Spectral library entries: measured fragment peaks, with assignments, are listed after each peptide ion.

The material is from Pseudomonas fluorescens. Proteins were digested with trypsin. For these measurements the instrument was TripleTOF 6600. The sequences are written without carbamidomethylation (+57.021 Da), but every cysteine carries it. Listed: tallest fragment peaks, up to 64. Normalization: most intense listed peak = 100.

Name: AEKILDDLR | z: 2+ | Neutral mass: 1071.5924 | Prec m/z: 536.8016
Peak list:
86.097 / 4 imm. L/I
101.071 / 2
201.124 / 1
288.204 / 6 y2
311.172 / 2 b3-H2O
329.181 / 4 b3
403.231 / 1 y3
442.265 / 5 b4
518.256 / 21 y4
519.134 / 2
538.506 / 1
538.619 / 2
539.040 / 3
539.294 / 11
555.347 / 4 b5
591.843 / 1
631.340 / 28 y5
744.425 / 22 y6
785.408 / 1 b7
855.461 / 1
872.483 / 7
872.489 / 1
959.519 / 6
1072.602 / 100 p
Confidence in the match: 99%

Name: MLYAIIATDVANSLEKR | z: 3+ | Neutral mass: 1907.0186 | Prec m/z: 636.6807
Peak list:
86.097 / 20 imm. L/I
104.055 / 3 imm. M
136.075 / 3 imm. Y
217.138 / 30 a2
235.107 / 2 YA internal
245.133 / 12 b2
317.215 / 2
348.193 / 3 LYA internal
387.188 / 3 ATDV internal
408.196 / 5 b3
479.238 / 16 b4
492.299 / 5
527.277 / 2
532.276 / 2
543.282 / 3
545.314 / 3
555.301 / 2 y15(3+)
575.318 / 2
591.360 / 3
592.307 / 5 b5
618.312 / 2
619.314 / 4
625.300 / 2
632.366 / 4 y5
638.331 / 3
640.342 / 10
641.342 / 10
678.368 / 3
701.404 / 2
703.351 / 7
704.382 / 2
733.368 / 3
735.376 / 2
746.411 / 5 y6
753.427 / 2
774.442 / 2
776.433 / 3 b7
800.425 / 2 y7-NH3
802.397 / 2
817.454 / 14 y7
861.459 / 3
863.446 / 2
881.430 / 2
904.490 / 3
916.506 / 9 y8
1031.544 / 8 y9
1053.544 / 3
1055.531 / 2
1074.549 / 2
1132.601 / 15 y10
1152.579 / 3
1203.634 / 7 y11
1203.639 / 19
1254.698 / 3
1274.673 / 4
1316.710 / 14 y12
1319.585 / 4
1429.785 / 4 y13
1500.842 / 11 y14
1663.899 / 86 y15
1777.000 / 8 y16
1905.342 / 2
1907.037 / 74
1908.041 / 100
Confidence in the match: 99%

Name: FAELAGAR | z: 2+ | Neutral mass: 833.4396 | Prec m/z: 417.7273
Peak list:
86.097 / 5 imm. L/I
120.081 / 13 imm. F
129.104 / 5
143.120 / 3
147.117 / 2
171.114 / 2
175.121 / 4 y1
191.118 / 9 a2
219.115 / 14 b2
243.136 / 1
286.147 / 2 y3-NH3
303.179 / 6 y3
304.163 / 3
328.019 / 19
348.159 / 8 b3
360.218 / 9
360.553 / 5
360.888 / 2
374.215 / 15 y4
382.548 / 4
398.926 / 2
399.989 / 3
400.218 / 2
401.015 / 6
404.222 / 3
404.558 / 2
411.899 / 5
412.235 / 4
419.489 / 100
419.589 / 5
419.738 / 28
439.210 / 13
461.241 / 3 b4
467.943 / 4
487.299 / 32 y5
506.288 / 10
506.622 / 2
514.296 / 2
530.328 / 19
532.273 / 3 b5
533.330 / 6
533.808 / 2
535.295 / 22
535.638 / 5
536.264 / 3
557.826 / 3
587.352 / 5
587.821 / 9
589.327 / 2
598.337 / 2 y6-H2O
601.365 / 4
616.342 / 100 y6
627.383 / 3
651.875 / 6
658.366 / 2
662.374 / 19
665.375 / 2
676.353 / 2
687.383 / 33 y7
698.419 / 4
704.351 / 14
817.433 / 2
837.462 / 8
866.481 / 2
Confidence in the match: 99%

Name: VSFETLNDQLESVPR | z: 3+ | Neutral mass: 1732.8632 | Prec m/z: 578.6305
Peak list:
84.045 / 2 imm. E-H2O
86.097 / 14 imm. L/I
120.081 / 2 imm. F
159.111 / 1 a2
185.164 / 2
187.107 / 2 b2
199.180 / 1
272.172 / 12 y2
316.170 / 1 b3-H2O
371.238 / 2 y3
447.191 / 1
458.271 / 36 y4
463.219 / 6 b4
546.255 / 4 b5-H2O
555.240 / 2
558.231 / 6
560.277 / 3
564.265 / 4 b5
569.300 / 4 y5-H2O
572.270 / 1
572.964 / 2
573.273 / 2
580.310 / 3
580.566 / 2
580.781 / 1
587.316 / 100 y5
595.320 / 1
600.268 / 1
659.342 / 3 b6-H2O
660.392 / 3
661.369 / 2
677.358 / 6 b6
682.377 / 2 y6-H2O
700.399 / 40 y6
720.362 / 1
725.369 / 1
774.407 / 3
791.388 / 3 b7
807.414 / 1
811.434 / 3 y7-NH3
824.432 / 2
828.460 / 2 y7
889.413 / 1
906.417 / 3 b8
908.426 / 2
920.526 / 2
923.451 / 2
926.456 / 2 y8-NH3
943.486 / 3 y8
974.528 / 3
1016.470 / 2 b9-H2O
1017.455 / 2 b9-NH3
1034.478 / 21 b9
1034.487 / 1
1040.510 / 1 y9-NH3
1057.522 / 6 y9
1147.559 / 7 b10
1147.572 / 3
1276.609 / 4 b11
1406.680 / 5
1444.697 / 1 b13-H2O
1519.765 / 21
1731.915 / 15
1733.889 / 65
Confidence in the match: 99%